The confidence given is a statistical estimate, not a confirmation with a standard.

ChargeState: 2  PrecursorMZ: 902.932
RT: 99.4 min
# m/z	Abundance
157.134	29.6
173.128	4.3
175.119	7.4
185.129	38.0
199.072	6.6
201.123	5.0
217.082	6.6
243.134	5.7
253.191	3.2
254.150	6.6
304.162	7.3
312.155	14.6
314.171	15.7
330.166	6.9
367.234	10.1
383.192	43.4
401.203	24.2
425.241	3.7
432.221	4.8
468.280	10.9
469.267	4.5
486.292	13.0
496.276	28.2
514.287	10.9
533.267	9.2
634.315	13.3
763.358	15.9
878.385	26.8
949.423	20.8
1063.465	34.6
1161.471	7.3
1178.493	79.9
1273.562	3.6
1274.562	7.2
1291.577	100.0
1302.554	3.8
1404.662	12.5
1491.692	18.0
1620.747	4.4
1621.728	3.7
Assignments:
y1 +R: 175.119
y2 +E: 304.162
y3 +Q: 432.221
y4 +T: 533.267
y5 +T: 634.315
y6 +E: 763.358
y7 +D: 878.385
y8 +A: 949.423
y9 +N: 1063.465
y10 +D: 1178.493
y11 +I: 1291.577
y12 +I: 1404.662
y13 +S: 1491.692
y14 +E: 1620.747
b2 +AL: 185.129
b3 +E: 314.171
b4 +S: 401.203
b5 +I: 514.287
y10-NH3: 1161.471
y11-H2O: 1273.562
b4-H2O: 383.192
b5-H2O: 496.276
a2: 157.134
a5: 486.292
int(SI-CO): 173.128
int(ES-H2O): 199.072
int(SI): 201.123
int(ES): 217.082
int(LE): 243.134
int(LES-H2O): 312.155
int(LES): 330.166
Putative IDs: {"ALESIIDNADETTQER": "confident, 99%"}
PTMs: none
Elemental formula: C73H121N21O32
Calculated monoisotopic mass: 1803.8487 Da
Share of listed intensity explained: 92%
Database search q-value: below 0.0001
Neutral mass: 1803.849 Da

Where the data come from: Source species: Staphylococcus aureus. The study examines how the atypical small RNA RsaC of Staphylococcus aureus controls the oxidative stress response, manganese import and nutritional immunity. Label-free proteomics compared cytoplasmic proteins of tested strains grown for 6 h in BHI or in manganese-depleted (chelex-treated) BHI with or without added MnCl2. Experimental condition: material: cytoplasmic proteins; method: label-free nanoLC-MS/MS. Digest: trypsin.